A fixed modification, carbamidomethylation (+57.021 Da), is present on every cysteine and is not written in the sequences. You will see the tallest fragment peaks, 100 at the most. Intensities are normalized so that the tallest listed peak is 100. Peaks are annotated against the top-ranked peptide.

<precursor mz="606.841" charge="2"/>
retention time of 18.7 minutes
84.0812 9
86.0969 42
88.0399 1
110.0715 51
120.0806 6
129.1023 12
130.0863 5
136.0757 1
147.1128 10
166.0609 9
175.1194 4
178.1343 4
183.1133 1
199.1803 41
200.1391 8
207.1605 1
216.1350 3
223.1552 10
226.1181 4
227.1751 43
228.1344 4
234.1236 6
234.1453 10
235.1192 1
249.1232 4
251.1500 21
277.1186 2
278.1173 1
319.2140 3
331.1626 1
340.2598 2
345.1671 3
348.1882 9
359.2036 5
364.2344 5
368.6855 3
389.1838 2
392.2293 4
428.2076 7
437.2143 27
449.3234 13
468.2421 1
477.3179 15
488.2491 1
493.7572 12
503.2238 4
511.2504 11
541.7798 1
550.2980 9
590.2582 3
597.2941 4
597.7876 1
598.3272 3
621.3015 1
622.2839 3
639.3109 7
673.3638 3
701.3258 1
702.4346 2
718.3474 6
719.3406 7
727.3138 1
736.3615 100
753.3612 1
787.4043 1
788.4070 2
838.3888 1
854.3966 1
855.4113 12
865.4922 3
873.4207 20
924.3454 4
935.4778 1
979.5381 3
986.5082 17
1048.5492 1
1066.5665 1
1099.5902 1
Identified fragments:
- y(1)+ +K, 147.1128
- y(2)+ +S, 234.1453
- y(3)+ +N, 348.1882
- y(4)+ +Y, 511.2504
- y(5)+ +Q, 639.3109
- y(6)+ +P, 736.3615
- y(6)++, 368.6855
- y(7)+ +H, 873.4207
- y(7)++, 437.2143
- y(8)+ +I, 986.5082
- y(8)++, 493.7572
- y(9)+ +I, 1099.5902
- y(9)++, 550.2980
- b(2)+ +II, 227.1751
- b(3)+ +I, 340.2598
- b(4)+ +H, 477.3179
- b(6)+ +PQ, 702.4346
- b(7)+ +Y, 865.4922
- b(8)+ +N, 979.5381
- b(9)+ +S, 1066.5665
- y(1)-H2O+, 129.1023
- y(1)-NH3+, 130.0863
- y(2)-H2O+, 216.1350
- y(3)-NH3+, 331.1626
- y(5)-H2O+, 621.3015
- y(5)-NH3+, 622.2839
- y(6)-H2O+, 718.3474
- y(6)-NH3+, 719.3406
- y(7)-H2O+, 855.4113
- y(7)-H2O++, 428.2076
- y(9)-NH3++, 541.7798
- b(9)-H2O+, 1048.5492
- a(2)+, 199.1803
- a(4)+, 449.3234
- prec-NH3++, 598.3272
- int. IH-CO, 223.1552
- int. PQ, 226.1181
- int. HP, 235.1192
- int. IH, 251.1500
- int. IIH, 364.2344
- int. PQY, 389.1838
- int. PQYN, 503.2238
- int. PQYNS, 590.2582
- imm(K-NH3), 84.0812
- imm(L/I), 86.0969
- imm(H), 110.0715
- imm(Y), 136.0757
Interpretation: IIIHPQYNSK
Posterior probability: 99%
Runners-up: none close
Chemical formula: C56H89N15O15
Theoretical neutral mass: 1211.6663 Da
Bonds covered: 9 of 9
From protein: limulus clotting factor C (NEZAVI_LOCUS14981, A0A9P0MWT7)
Protein positions: 107-116
Organism: Nezara viridula
Residues whose order the peaks leave open: none

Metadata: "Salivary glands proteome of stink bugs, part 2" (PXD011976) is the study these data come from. Source species: Nezara viridula. Sample conditions: material: salivary glands; sex and stage: mature female; extract: soluble protein extract, trypsin digest. The proteins were cleaved with trypsin. The mass spectrometer used for acquisition was Q Exactive Plus.